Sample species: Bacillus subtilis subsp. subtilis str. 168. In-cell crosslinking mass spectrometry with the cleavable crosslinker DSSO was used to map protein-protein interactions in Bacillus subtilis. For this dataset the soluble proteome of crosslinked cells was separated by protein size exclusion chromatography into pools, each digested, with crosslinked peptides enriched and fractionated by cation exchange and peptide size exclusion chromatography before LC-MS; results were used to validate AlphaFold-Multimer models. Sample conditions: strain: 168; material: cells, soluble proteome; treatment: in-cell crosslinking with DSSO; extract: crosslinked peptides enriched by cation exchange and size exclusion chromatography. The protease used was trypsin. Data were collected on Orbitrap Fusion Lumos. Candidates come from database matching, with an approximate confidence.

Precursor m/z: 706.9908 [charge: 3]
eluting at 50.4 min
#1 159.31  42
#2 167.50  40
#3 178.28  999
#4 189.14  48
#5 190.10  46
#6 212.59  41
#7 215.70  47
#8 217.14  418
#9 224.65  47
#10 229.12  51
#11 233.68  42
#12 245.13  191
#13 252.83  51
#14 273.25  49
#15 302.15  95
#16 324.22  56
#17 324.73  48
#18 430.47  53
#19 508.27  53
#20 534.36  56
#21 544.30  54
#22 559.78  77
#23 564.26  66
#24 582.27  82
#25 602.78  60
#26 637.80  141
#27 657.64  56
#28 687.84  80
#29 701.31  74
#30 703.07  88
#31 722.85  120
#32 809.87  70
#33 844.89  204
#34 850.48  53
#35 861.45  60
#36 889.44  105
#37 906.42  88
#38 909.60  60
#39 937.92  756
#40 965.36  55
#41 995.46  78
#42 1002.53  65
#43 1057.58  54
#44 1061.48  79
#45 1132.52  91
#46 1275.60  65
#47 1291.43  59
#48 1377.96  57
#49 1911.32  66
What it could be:
* MLGEDEAVAAAVNEHYM[+15.9949]PR (prob. 90%)
PTMs: oxidation on M17
Chemical formula: C89H139N25O31S2
Cleavages seen: 8 of 18
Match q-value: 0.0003
Fragment matches: 217.14 (a2); 245.13 (b2); 302.15 (b3); 582.27 (y4); 637.80 (y11^2); 701.31 (prec-NH3^3); 722.85 (y13^2); 844.89 (y15^2); 937.92 (y17^2); 1061.48 (y8); 1132.52 (y9)